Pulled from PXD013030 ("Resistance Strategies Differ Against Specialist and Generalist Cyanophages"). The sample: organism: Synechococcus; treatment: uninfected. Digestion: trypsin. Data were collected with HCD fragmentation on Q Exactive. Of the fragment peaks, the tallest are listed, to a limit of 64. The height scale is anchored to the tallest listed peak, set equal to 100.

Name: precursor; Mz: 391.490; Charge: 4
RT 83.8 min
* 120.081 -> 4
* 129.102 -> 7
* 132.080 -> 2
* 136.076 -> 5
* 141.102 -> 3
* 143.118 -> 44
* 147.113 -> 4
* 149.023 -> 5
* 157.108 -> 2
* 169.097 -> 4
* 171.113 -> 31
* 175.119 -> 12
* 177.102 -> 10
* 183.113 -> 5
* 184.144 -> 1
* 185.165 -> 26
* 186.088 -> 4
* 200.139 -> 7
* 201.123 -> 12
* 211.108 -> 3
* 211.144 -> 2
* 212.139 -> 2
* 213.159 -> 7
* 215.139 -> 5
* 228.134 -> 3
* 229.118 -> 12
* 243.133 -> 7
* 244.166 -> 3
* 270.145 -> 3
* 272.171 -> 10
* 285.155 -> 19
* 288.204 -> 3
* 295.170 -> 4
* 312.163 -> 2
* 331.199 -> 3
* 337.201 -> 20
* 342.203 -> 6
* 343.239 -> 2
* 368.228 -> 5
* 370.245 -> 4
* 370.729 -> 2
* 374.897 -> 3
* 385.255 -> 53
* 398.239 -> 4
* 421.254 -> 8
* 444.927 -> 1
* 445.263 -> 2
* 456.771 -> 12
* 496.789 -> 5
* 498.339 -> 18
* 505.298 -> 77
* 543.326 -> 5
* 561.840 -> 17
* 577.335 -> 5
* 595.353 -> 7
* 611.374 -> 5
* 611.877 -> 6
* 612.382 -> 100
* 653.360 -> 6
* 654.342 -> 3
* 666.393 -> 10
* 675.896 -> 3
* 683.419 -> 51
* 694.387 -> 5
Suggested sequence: VIEVLPATKPSRPR
Confidence in the match: near certain
Mods: none | Molecular formula: C70H123N21O19 | Monoisotopic mass: 1561.9304 Da | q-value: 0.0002 | Order not shown by the fragments: V1-I2, K9-R12
Ion assignments: 157.11 y1-H2O, 175.12 y1, 185.17 a2, 213.16 b2, 270.15 internal-PAT, 272.17 y2, 337.20 y9+++, 342.20 b3, 370.73 y6++, 374.90 y10+++, 398.24 internal-PATK, 421.25 y7++, 456.77 y8++, 496.79 y9-NH3++, 505.30 y9++, 561.84 y10++, 611.37 y11++, 611.88 y11++ M+1, 675.90 y12++